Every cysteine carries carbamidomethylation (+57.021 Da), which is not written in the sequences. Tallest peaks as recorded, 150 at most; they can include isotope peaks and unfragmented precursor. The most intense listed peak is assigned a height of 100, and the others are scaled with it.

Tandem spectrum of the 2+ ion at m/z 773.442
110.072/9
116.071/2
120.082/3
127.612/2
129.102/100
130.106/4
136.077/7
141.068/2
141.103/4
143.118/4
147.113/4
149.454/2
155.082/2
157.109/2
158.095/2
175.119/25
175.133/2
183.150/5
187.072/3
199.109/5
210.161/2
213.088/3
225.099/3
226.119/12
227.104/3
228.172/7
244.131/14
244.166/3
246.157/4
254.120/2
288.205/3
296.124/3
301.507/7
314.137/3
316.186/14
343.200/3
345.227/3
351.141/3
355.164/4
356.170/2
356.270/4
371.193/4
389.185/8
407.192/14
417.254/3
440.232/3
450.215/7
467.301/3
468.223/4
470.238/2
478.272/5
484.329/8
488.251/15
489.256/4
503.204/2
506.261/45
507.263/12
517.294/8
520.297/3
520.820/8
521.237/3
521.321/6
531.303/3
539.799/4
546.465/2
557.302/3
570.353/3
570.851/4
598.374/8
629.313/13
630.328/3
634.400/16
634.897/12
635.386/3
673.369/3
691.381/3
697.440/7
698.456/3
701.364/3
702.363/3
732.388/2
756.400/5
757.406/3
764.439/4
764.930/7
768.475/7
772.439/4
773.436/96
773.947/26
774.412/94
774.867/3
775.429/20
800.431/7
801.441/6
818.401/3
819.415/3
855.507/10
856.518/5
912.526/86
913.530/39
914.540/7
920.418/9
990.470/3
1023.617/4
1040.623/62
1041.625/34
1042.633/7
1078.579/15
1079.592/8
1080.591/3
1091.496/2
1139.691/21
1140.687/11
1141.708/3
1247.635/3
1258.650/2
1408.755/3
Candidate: YDKVKGSAVNPVLR
Probability: 99%
Formula: C69H116N20O20
Bond coverage: 11 of 13
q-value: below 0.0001
Protein match: Isocitrate dehydrogenase [NADP] (OGH68_02870, A0ABY6I0M4)
Residues: 126-139
Residues the ladder does not order: Y1-D2, P11-V12
What each peak is:
- y1, 175.12
- y2, 288.21
- y4, 484.33
- y5, 598.37
- y6, 697.44
- y7, 768.48
- y8, 855.51
- y9, 912.53
- y10, 1040.62
- y10++, 520.82
- y11, 1139.69
- y11++, 570.35
- y12++, 634.40
- b3, 407.19
- b4, 506.26
- b6, 691.38
- y1-H2O, 157.11
- y1-NH3, 158.10
- y4-NH3, 467.30
- b3-H2O, 389.19
- b4-H2O, 488.25
- b6-H2O, 673.37
- p-H2O++, 764.44
- p-NH3++, 764.93
- int(KV), 228.17
- int(DK), 244.13
- int(DKV), 343.20
- int(KVK), 356.27
- imm. Y, 136.08
- b4-H2O M+1, 489.26
- b4 M+1, 507.26
- y10++ M+1, 521.32
- y11++ M+1, 570.85
- y12++ M+1, 634.90
- y8 M+1, 856.52
- y9 M+1, 913.53
- y9 M+2, 914.54
- y10 M+1, 1041.63
- y10 M+2, 1042.63
- y11 M+1, 1140.69

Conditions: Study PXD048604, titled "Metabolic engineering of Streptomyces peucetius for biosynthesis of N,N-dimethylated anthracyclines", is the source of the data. The sample comes from Streptomyces peucetius subsp. caesius. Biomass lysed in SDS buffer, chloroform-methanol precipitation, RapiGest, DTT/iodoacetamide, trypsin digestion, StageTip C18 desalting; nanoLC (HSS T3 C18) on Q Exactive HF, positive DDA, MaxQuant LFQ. The proteins had been digested by trypsin. Instrument used: Q Exactive HF. Fragmentation used: HCD.